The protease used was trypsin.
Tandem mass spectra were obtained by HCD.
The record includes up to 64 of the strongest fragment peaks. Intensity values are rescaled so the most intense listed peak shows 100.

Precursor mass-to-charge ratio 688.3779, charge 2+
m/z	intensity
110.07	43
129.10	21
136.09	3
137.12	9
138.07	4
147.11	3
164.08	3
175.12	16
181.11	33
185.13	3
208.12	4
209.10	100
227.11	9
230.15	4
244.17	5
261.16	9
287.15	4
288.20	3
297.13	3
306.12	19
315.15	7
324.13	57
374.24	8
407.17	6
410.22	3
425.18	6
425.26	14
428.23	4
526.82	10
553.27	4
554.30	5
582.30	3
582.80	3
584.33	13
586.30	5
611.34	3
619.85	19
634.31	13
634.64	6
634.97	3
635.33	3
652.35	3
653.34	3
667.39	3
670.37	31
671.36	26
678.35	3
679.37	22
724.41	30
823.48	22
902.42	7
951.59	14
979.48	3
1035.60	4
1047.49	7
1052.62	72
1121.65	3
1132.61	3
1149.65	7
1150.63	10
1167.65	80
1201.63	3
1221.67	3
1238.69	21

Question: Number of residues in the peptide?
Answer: A total of 12 residues.

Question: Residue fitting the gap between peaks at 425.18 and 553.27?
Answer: Gap 128.09: lysine (K), residue mass 128.09.

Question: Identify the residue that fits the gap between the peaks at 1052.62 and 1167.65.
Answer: The gap comes to 115.03. The residue that fits is asparagine (N) with deamidation, residue mass 115.03.

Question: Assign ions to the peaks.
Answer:
ion	m/z
y1	175.12
y2	288.20
y3	425.26
y4	554.30
y5	667.39
y6	724.41
y7	823.48
y9	1052.62
y9++	526.82
y10	1167.65
y10++	584.33
y11	1238.69
y11++	619.85
b2	209.10
b3	324.13
b4	425.18
b5	553.27
b6	652.35
b11	1201.63
y9-NH3	1035.60
y10-NH3	1150.63
b3-H2O	306.12
b4-H2O	407.17
a2	181.11
prec-H2O++	679.37
int TK	230.15
H immonium	110.07

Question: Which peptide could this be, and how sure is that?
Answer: HAN(deam)TKVGLEHLR (prob. 0.99)

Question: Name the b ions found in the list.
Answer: b2, b3, b4, b5, b6 and b11.

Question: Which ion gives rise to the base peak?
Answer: That peak, m/z 209.10, is b2: the first 2 residues (HA), charge 1+.

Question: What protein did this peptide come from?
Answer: Collagen alpha-3(VI) chain (COL6A3, P12111), residues 1716 to 1727.

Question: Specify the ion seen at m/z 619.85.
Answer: m/z 619.85 is labelled y11++, which refers to the last 11 residues (ANTKVGLEHLR), charge 2+.